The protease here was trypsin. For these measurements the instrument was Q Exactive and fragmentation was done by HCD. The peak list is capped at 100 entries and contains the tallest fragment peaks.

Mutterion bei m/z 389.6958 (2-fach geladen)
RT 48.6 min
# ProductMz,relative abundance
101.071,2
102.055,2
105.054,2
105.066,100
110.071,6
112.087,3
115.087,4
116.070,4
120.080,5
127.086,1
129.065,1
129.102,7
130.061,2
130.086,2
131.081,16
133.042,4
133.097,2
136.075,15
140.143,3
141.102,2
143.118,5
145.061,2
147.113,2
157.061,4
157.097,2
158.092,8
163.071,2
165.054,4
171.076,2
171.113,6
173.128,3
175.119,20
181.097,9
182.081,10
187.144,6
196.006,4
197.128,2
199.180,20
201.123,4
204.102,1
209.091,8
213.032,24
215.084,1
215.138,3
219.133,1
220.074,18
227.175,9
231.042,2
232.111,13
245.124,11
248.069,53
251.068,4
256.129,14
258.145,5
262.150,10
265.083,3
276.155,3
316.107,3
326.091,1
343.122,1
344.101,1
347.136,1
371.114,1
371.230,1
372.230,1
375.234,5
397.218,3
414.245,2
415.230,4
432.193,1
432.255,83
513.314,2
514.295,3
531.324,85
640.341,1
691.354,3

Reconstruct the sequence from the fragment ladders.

The precursor at m/z 389.6958, charge 2+, has a neutral mass of 777.377 Da.

y ladder (C-terminus first), start = water + proton (19.018):
y1 175.119: +156.101 = R
y2 262.150: +87.031 = S
y3 375.234: +113.084 = L/I
y4 432.255: +57.021 = G
y5 531.324: +99.069 = V
y6 691.354: +160.030 = C(+57.02)
The last y ion falls 87.03 short of MH+, which corresponds to S

Here is the b series, read from the N-terminus and starting from a proton (1.007):
b2 248.069: +247.062 = a gap that could be C(+57.02) + S
b3 347.136: +99.067 = V

The peptide comes out as SC[Carbamidomethyl]VGLSR, calculated mass 777.380 Da. Caveat: nothing in these steps tells L from I.

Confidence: 0.99
Ion assignments: y5+ = 531.324 | y4+ = 432.255 | b2+ = 248.069 | y1+ = 175.119 | a2+ = 220.074 | y2-NH3+ = 245.124 | y2+ = 262.150 | y1-NH3+ = 158.092 | int(VG-CO) = 129.102 | int(GL) = 171.113 | y3+ = 375.234 | int(GL-CO) = 143.118 | int(GLS) = 258.145 | immonium C(cam) = 133.042 | int(LS) = 201.123 | y4-NH3+ = 415.230 | immonium R-NH3 = 112.087 | int(LS-CO) = 173.128 | y6+ = 691.354 | y5-NH3+ = 514.295 | y5-H2O+ = 513.314 | y4-H2O+ = 414.245 | int(VG) = 157.097 | b3+ = 347.136